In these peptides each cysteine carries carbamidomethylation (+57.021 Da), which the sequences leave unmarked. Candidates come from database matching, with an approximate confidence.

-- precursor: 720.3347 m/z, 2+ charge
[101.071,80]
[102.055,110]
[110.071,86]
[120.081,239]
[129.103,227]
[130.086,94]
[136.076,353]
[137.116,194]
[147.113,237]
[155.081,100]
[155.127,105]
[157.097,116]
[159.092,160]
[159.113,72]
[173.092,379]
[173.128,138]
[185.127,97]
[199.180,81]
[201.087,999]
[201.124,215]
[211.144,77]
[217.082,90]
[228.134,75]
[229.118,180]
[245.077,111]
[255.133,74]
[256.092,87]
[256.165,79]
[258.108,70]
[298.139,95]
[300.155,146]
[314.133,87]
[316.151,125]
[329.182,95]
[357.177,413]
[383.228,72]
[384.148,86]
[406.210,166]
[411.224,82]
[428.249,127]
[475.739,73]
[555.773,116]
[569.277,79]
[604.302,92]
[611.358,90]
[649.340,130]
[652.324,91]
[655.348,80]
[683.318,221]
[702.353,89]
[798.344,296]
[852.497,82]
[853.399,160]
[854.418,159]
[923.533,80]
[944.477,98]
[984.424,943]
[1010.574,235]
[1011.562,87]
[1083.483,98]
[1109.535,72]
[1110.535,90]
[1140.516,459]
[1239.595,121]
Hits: {"AEVGVWDNYCVK": 0.99}
Modified residues: only the fixed ones
Monoisotopic mass: 1438.6551 Da
Precursor mass error: -0.2 ppm
Explained intensity: 58%
Bond coverage: 9 of 11
From protein: T-complex protein 1 subunit zeta (CCT6A, P40227)
Location: 490-501
Protein's organism: Homo sapiens
Annotated peaks: 102.06 immonium E; 129.10 y1-H2O; 130.09 y1-NH3; 136.08 immonium Y; 147.11 y1; 157.10 int(VG); 159.09 immonium W; 173.09 a2; 201.09 b2; 201.12 int(EV-CO); 229.12 int(EV); 256.17 int(VGV); 300.16 b3; 329.18 a4; 357.18 b4; 406.21 y3; 569.28 y4; 683.32 y5; 798.34 y6; 984.42 y7; 1083.48 y8; 1140.52 y9

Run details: The specimen is from Homo sapiens. Fragmentation method: HCD.